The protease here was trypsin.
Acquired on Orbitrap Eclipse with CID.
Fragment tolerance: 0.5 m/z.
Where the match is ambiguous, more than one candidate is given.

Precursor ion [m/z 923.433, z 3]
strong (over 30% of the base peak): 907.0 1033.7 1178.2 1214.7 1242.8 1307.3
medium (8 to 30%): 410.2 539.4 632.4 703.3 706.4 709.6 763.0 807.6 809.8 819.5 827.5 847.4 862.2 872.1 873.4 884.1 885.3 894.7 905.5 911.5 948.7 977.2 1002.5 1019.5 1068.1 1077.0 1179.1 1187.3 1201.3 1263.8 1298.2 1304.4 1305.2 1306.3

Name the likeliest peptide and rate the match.
[TMTpro]-AFWMAIGGDRDEIEGLSSDEEH
Posterior probability: 99%
Could also be: none

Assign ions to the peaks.
703.3 y6 | 709.6 b3 | 763.0 b11(2+) | 827.5 b12(2+) | 873.4 y8 | 884.1 b13(2+) | 911.5 b5 | 948.7 b14(2+) | 977.2 b15(2+) | 1002.5 y9 | 1033.7 b16(2+) | 1068.1 b17-H2O(2+) | 1077.0 b17(2+) | 1178.2 b19(2+) | 1242.8 b20(2+) | 1298.2 b21-H2O(2+) | 1307.3 b21(2+)

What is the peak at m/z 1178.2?
m/z 1178.2 is b19(2+): the first 19 residues (AFWMAIGGDRDEIEGLSSD), charge 2+.

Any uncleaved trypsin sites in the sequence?
The enzyme failed to cut after R10, giving a count of 1.